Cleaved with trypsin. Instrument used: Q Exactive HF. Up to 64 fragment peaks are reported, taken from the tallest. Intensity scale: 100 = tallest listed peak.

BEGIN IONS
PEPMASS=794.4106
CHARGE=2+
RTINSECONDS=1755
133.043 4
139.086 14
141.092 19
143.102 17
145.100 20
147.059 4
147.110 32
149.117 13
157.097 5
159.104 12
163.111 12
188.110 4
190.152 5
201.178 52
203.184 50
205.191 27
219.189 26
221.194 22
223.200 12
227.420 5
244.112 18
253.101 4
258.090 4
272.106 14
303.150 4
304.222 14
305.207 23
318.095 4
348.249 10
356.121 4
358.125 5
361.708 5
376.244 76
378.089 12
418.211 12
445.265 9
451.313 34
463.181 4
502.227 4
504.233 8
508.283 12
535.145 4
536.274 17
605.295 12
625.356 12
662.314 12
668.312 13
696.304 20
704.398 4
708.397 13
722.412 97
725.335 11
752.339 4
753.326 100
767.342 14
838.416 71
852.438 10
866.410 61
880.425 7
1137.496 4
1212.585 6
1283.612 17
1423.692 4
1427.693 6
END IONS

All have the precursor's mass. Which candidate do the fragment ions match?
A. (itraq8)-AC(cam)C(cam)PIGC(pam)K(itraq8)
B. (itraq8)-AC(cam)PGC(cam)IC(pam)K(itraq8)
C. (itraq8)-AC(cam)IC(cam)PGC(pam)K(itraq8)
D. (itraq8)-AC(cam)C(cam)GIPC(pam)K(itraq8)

D

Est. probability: 0.90
Annotated peaks: 133.043 (Imm-C(cam)), 305.207 (cleaved tag), 348.249 (a1), 376.244 (b1), 451.313 (y1), 508.283 (a2), 536.274 (b2), 625.356 (y2), 668.312 (a3), 696.304 (b3), 704.398 (y3-H2O), 722.412 (y3), 753.326 (b4), 838.416 (a5), 866.410 (b5), 1137.496 (b7), 1212.585 (y7)